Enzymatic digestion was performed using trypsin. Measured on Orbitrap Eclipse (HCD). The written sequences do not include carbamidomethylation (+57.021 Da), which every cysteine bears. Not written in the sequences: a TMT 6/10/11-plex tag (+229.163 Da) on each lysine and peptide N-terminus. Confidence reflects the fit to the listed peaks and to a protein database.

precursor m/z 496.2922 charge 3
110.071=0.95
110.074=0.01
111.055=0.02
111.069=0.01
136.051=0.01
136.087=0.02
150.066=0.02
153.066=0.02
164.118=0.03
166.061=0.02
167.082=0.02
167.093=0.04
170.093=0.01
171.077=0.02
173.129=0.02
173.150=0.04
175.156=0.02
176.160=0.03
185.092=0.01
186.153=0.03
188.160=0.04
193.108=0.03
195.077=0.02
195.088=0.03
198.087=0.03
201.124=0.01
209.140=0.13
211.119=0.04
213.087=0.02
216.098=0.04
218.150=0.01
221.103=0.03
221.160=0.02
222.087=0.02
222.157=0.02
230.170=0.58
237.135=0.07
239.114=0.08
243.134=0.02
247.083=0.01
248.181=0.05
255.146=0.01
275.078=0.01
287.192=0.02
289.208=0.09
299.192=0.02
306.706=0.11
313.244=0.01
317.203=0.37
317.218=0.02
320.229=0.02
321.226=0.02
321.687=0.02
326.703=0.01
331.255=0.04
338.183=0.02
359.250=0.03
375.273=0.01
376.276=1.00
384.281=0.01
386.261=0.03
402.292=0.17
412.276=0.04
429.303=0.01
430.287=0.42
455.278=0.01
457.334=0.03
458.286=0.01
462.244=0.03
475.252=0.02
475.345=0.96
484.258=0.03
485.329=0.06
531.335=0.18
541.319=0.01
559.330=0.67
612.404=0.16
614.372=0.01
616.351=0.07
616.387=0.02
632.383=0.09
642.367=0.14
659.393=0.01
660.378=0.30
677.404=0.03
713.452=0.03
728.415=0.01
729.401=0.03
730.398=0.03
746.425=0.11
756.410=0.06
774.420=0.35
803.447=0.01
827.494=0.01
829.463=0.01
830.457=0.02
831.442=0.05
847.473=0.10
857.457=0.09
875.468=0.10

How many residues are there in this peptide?
The peptide has 9 residues.

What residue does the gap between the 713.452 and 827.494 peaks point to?
Taking the difference yields 114.042, in agreement with asparagine (N), residue mass 114.043.

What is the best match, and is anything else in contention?
SLETNTHVK
Assignment confidence: 0.99
Next best: none close

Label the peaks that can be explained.
110.071 imm. H; 198.087 internal TN-H2O; 209.140 internal HV-CO; 211.119 internal TH-CO; 216.098 internal TN; 221.103 internal TH-H2O; 230.170 cleaved tag; 237.135 internal HV; 239.114 internal TH; 243.134 internal LE; 289.208 a1; 306.706 y3 2+; 317.203 b1; 338.183 internal THV; 359.250 y1-NH3; 376.276 y1; 402.292 a2; 412.276 b2-H2O; 430.287 b2; 457.334 y2-H2O; 475.345 y2; 531.335 a3; 541.319 b3-H2O; 559.330 b3; 612.404 y3; 632.383 a4; 642.367 b4-H2O; 660.378 b4; 713.452 y4; 746.425 a5; 756.410 b5-H2O; 774.420 b5; 827.494 y5; 847.473 a6; 857.457 b6-H2O; 875.468 b6

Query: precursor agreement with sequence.
The error is -0.6 ppm relative to the theoretical m/z of 496.2925.

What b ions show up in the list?
b1, b2, b3, b4, b5 and b6.